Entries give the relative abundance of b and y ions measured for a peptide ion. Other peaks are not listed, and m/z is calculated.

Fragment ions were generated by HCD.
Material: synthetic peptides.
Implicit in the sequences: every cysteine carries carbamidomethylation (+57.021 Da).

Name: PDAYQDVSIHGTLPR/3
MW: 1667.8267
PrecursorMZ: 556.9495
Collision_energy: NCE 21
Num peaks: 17
213.087 44 b2
284.124 20 b3
340.696 42 y6(2+)
397.238 4 y7(2+)
440.754 20 y8(2+)
447.187 15 b4
490.288 72 y9(2+)
543.325 50 y5
547.801 34 y10(2+)
563.762 32 b10(2+)
575.246 6 b5
611.831 49 y11(2+)
680.384 24 y6
690.273 30 b6
693.362 60 y12(2+)
728.881 100 y13(2+)
786.394 72 y14(2+)

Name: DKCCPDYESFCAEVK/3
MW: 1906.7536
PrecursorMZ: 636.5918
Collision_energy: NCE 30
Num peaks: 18
147.113 55 y1
244.129 13 b2
246.181 25 y2
375.224 7 y3
377.184 7 y6(2+)
388.639 16 b6(2+)
404.160 11 b3
446.261 18 y4
470.170 10 b7(2+)
564.190 36 b4
606.292 71 y5
672.792 6 y11(2+)
753.360 38 y6
776.270 51 b6
840.392 100 y7
939.333 14 b7
969.435 26 y8
1068.376 5 b8

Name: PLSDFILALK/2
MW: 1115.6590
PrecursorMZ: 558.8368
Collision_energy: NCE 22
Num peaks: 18
147.113 7 y1
211.144 58 b2
260.197 4 y2
298.176 8 b3
331.234 6 y3
413.203 9 b4
444.318 5 y4
510.310 1 y9(2+)
557.402 4 y5
560.271 3 b5
673.356 4 b6
704.471 9 y6
786.440 4 b7
819.497 8 y7
857.477 5 b8
906.529 100 y8
970.561 3 b9
1019.614 18 y9

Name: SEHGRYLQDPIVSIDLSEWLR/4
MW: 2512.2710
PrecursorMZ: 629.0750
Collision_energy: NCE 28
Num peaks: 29
175.119 18 y1
217.082 3 b2
288.203 8 y2
345.682 4 y5(2+)
354.141 3 b3
402.224 4 y6(2+)
474.282 32 y3
486.238 1 b8(2+)
494.916 6 b13(3+)
543.752 37 b9(2+)
592.278 63 b10(2+)
603.325 36 y4
637.658 4 b17(3+)
648.820 91 b11(2+)
690.357 100 y5
698.354 56 b12(2+)
741.870 35 b13(2+)
798.412 2 b14(2+)
803.441 31 y6
843.411 5 b7
855.926 37 b15(2+)
912.468 3 b16(2+)
918.468 54 y7
971.469 6 b8
1031.552 6 y8
1086.496 18 b9
1118.584 8 y9
1217.652 2 y10
1296.633 3 b11

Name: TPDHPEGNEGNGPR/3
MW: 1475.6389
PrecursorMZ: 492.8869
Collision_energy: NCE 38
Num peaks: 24
175.119 20 y1
199.108 19 b2
272.172 16 y2
274.627 12 b5(2+)
314.135 3 b3
329.193 50 y3
339.148 1 b6(2+)
367.659 1 b7(2+)
424.680 4 b8(2+)
443.236 42 y4
451.194 21 b4
500.258 100 y5
513.734 10 y10(2+)
548.246 5 b5
582.263 6 y11(2+)
629.300 26 y6
677.289 4 b6
688.303 8 y13(2+)
734.310 7 b7
743.343 8 y7
800.365 31 y8
848.353 15 b8
929.407 18 y9
1026.460 63 y10